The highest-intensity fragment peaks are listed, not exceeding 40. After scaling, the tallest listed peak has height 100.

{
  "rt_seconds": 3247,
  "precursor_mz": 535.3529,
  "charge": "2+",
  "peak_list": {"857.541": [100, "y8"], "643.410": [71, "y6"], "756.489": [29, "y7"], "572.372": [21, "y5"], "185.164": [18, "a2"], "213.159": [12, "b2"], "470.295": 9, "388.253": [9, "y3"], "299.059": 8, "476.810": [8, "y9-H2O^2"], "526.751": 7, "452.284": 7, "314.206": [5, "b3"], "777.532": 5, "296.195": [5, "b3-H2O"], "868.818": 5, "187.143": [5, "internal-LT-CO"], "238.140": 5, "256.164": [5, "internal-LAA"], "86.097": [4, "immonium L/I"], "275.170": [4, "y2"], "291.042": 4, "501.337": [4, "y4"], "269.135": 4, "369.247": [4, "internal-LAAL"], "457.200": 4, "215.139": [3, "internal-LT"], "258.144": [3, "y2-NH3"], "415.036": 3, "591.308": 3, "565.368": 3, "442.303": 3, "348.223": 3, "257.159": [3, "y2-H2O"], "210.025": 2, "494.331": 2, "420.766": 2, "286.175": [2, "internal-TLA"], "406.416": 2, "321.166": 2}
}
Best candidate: VLTLAALIQK
Est. probability: 99%
Modifications: none | Molecular formula: C50H92N12O13 | Monoisotopic mass: 1068.6907 Da | Error: +0.5 ppm | Intensity explained: 79% | Cleavages seen: 7 of 9 | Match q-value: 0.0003

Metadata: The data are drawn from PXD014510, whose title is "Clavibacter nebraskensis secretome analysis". Source organism: Clavibacter nebraskensis NCPPB 2581. Protease for the digest: trypsin. MS instrument: Q Exactive.